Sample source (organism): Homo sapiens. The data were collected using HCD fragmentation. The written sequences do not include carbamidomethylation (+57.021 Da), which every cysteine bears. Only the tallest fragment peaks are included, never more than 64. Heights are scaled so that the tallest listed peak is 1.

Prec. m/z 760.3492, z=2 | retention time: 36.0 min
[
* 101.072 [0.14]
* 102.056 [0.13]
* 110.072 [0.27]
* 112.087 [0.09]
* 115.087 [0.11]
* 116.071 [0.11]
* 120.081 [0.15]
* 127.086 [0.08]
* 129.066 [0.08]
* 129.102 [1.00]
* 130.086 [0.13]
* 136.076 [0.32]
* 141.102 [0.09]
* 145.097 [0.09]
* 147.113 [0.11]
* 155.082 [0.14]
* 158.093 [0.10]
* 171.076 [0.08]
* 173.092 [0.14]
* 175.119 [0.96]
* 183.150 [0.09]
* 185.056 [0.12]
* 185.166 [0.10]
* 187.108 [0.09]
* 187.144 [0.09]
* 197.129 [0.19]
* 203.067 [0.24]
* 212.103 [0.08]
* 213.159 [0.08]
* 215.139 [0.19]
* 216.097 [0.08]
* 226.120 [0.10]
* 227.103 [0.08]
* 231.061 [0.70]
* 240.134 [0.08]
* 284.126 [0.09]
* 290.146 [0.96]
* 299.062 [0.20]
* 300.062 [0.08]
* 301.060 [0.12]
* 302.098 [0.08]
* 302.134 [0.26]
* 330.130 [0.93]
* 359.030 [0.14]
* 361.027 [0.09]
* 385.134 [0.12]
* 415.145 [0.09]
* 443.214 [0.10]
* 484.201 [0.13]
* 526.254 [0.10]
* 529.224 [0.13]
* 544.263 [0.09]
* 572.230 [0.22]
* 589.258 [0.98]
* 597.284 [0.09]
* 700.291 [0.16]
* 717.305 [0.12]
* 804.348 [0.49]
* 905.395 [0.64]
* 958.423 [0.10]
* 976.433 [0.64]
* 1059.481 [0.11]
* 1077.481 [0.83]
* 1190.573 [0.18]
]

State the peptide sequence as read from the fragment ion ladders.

Given a precursor m/z of 760.3492 and a charge of 2+, the neutral mass equals 1518.684 Da.

y-ion series, C-terminus onward, starting at 19.018 (water plus a proton):
y1 175.119: +156.101 = R
y2 290.146: +115.027 = D
y 589.258: +299.112 = a gap that this step does not resolve
y 804.348: +215.090 = a gap (could be N + T, or Q + S, in either order)
y 905.395: +101.047 = T
y 976.433: +71.038 = A
y 1077.481: +101.048 = T
y 1190.573: +113.092 = L/I
From the last y ion to the intact peptide (MH+): 329.12 = a gap that this step does not resolve

The b series goes from the N-terminus, and its starting value is a proton (1.007):
b2 231.061: +230.054 = possibly D + D
b3 330.130: +99.069 = V
b4 443.214: +113.084 = L/I
b5 544.263: +101.049 = T

So far the sequence reads <230.054>VLTAT<215.090><299.112>DR, with masses in place of the unread parts. Mass does not tell L from I, so L stands for either.

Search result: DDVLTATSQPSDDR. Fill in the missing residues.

230.054: DD, 230.054 by calculation
215.090: SQ, 215.091 by calculation
299.112: PSD, 299.112 by calculation
Its calculated mass is 1518.680 Da, and the precursor gives 1518.684.

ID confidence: 0.99
Explained peaks: 175.119: y1, 290.146: y2, 589.258: y5, 804.348: y7, 905.395: y8, 976.433: y9, 1077.481: y10, 1190.573: y11, 231.061: b2, 330.130: b3, 443.214: b4, 544.263: b5, 158.093: y1-NH3, 572.230: y5-NH3, 700.291: y6-NH3, 958.423: y9-H2O, 526.254: b5-H2O, 597.284: b6-H2O, 203.067: a2, 302.134: a3, 145.097: int. TA-CO, 155.082: int. TA-H2O, 173.092: int. TA, 185.166: int. VL-CO, 187.144: int. LT-CO, 197.129: int. LT-H2O, 213.159: int. VL, 215.139: int. LT, 216.097: int. SQ, 226.120: int. QP, 415.145: int. PSDD, 101.072: immonium Q, 112.087: immonium R-NH3